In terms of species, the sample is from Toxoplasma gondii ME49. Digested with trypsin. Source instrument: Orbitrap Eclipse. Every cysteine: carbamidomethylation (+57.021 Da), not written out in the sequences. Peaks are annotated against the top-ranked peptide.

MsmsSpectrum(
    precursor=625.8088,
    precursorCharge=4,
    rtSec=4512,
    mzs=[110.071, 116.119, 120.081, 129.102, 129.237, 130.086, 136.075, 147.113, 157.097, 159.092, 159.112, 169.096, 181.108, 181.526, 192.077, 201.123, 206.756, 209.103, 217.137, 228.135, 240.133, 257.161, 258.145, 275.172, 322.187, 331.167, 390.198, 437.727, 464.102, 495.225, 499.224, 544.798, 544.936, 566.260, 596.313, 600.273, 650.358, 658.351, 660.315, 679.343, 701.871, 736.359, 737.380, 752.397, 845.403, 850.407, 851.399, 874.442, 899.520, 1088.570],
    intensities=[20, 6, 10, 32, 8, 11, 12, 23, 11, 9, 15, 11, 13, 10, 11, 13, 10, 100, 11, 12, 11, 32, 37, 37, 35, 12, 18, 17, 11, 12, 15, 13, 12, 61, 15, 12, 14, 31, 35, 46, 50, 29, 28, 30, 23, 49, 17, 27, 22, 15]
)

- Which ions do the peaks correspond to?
  110.071,imm(H)
120.081,imm(F)
129.102,y_1-H2O
130.086,y_1-NH3
147.113,y_1
181.108,a_2
209.103,b_2
228.135,int. GGL
257.161,y_2-H2O
258.145,y_2-NH3
275.172,y_2
322.187,b_3
331.167,b_6-H2O 2+
390.198,y_3
437.727,y_7 2+
499.224,b_9 2+
544.798,y_9 2+
566.260,b_5
650.358,y_5
658.351,y_12 2+
679.343,b_6
701.871,y_13 2+
736.359,b_7
737.380,y_6
752.397,y_14 2+
850.407,b_8
874.442,y_7
1088.570,y_9

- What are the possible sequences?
  AHIEDIGNM[Oxidation]TSGGLTLHSFLDQK
Certainty: firm, 99%
Other candidates: none close

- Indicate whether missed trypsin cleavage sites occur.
  No missed sites.

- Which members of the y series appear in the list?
  y1, y2, y3, y5, y6, y7, y9, y12, y13 and y14.